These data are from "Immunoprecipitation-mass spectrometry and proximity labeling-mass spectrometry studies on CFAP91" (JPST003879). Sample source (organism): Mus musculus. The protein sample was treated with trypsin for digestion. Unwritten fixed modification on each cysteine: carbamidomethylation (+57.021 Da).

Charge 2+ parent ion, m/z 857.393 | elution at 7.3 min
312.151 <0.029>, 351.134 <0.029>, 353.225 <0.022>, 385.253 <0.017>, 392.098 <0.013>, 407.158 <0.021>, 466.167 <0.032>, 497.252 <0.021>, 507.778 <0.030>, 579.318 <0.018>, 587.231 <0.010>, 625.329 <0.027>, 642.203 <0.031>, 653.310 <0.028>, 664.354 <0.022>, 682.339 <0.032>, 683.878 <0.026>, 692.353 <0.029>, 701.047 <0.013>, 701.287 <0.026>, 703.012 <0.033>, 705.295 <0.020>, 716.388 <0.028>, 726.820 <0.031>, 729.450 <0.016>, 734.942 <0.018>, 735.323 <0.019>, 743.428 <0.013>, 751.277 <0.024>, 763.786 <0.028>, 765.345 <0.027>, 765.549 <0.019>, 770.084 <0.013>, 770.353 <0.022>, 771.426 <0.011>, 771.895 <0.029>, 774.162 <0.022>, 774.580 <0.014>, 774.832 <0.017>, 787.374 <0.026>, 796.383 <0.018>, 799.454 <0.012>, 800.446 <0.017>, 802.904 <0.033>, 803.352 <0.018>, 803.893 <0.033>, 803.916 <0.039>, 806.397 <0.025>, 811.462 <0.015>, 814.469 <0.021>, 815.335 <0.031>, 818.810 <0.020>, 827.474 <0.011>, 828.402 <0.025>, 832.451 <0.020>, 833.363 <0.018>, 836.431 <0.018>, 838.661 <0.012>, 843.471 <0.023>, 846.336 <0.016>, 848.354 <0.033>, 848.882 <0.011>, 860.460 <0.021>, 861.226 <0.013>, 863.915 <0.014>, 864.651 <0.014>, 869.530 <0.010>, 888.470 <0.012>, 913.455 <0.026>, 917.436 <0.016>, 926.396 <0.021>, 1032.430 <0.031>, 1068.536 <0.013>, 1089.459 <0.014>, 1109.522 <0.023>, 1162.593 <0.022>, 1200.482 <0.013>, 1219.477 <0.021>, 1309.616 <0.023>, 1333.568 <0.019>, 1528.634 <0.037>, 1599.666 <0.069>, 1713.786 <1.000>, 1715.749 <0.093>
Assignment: not identified